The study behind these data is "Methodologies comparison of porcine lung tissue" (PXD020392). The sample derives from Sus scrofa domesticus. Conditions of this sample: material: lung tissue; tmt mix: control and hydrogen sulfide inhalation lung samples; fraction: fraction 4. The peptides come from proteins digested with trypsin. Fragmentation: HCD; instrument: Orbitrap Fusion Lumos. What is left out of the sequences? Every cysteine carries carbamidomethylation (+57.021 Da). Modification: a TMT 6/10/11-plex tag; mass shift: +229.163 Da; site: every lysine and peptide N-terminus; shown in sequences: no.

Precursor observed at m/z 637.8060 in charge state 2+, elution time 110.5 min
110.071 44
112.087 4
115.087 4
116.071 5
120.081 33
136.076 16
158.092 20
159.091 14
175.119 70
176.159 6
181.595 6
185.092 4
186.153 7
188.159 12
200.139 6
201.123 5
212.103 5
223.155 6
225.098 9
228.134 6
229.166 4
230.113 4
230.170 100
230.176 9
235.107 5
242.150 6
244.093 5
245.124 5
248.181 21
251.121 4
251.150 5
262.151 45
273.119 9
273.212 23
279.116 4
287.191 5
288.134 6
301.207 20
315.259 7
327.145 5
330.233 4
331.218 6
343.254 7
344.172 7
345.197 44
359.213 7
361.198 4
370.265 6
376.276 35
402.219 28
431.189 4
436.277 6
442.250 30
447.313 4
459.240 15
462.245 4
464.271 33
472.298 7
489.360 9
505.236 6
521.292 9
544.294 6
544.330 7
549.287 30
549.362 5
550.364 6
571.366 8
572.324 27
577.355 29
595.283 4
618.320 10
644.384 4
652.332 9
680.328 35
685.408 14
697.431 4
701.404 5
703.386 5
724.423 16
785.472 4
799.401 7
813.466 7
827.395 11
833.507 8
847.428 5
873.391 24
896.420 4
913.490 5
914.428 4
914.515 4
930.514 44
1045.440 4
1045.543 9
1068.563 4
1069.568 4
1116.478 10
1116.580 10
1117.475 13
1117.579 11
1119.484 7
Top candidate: GDFMFSADR (99%)
Molecular formula: C53[13C]4H84N13[15N]O17S; Calculated monoisotopic mass: 1273.5964 Da; Error: +0.8 ppm; Species: Sus scrofa
Peak identities: imm R-NH3 (112.087); imm F (120.081); y_1-NH3+ (158.092); y_1+ (175.119); intact tag (230.170); y_2-NH3+ (273.119); b_1+ (287.191); b_2+ (402.219); y_4-NH3+ (431.189); a_3+ (521.292); b_3+ (549.287); y_5+ (595.283); a_4+ (652.332); b_4+ (680.328); a_5+ (799.401); b_5+ (827.395); y_7+ (873.391); b_6-H2O+ (896.420); b_6+ (914.428)
Probable co-eluting peptide: AYIFVEDSHIQDSR, 3+, precursor 636.99. Ions: y_2+ (262.151); b_2+ (464.271); y_4+ (505.236); b_3+ (577.355); y_5+ (618.320); b_4+ (724.423)